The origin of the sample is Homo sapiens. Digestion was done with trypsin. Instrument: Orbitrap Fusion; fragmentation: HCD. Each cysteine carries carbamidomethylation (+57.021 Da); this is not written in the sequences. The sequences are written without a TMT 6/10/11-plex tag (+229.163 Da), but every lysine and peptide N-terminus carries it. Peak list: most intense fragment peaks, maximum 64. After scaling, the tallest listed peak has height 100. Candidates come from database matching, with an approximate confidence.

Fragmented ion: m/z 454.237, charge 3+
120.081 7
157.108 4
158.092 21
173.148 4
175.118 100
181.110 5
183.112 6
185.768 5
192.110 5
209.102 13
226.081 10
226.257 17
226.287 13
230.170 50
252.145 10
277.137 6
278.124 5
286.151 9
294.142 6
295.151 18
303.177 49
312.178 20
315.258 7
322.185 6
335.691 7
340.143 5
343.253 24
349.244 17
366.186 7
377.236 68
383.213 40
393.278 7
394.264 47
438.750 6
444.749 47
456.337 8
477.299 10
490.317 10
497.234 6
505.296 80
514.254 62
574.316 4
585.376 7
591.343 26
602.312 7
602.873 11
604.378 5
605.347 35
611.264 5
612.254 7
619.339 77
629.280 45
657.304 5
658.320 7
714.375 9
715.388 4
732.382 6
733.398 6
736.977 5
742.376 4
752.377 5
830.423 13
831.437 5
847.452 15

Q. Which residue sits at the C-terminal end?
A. Arginine, written R.

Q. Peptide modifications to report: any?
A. No modifications to list.

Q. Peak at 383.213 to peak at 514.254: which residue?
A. For a gap of 131.041, the match is methionine (M), with residue mass 131.040.

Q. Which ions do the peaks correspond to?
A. y1 (175.118), y2 (312.178), y3 (383.213), y3++ (192.110), y4 (514.254), y5 (629.280), y6 (742.376), b1 (377.236), b2 (505.296), b3 (619.339), b5 (847.452), y1-H2O (157.108), y1-NH3 (158.092), y2-NH3 (295.151), y3-NH3 (366.186), y4-NH3 (497.234), y5-H2O (611.264), y5-NH3 (612.254), b3-NH3 (602.312), b4-NH3 (715.388), b5-NH3 (830.423), a1 (349.244), a2 (477.299), a3 (591.343), internal AH (209.102), internal MAH (340.143), immonium F (120.081), intact tag (230.170)

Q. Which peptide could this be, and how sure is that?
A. FQNLDMAHR (confidence 0.99)

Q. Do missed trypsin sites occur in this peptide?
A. No site was missed.

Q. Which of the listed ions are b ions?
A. b1, b2, b3 and b5.

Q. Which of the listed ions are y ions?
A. y1, y2, y3, y4, y5 and y6.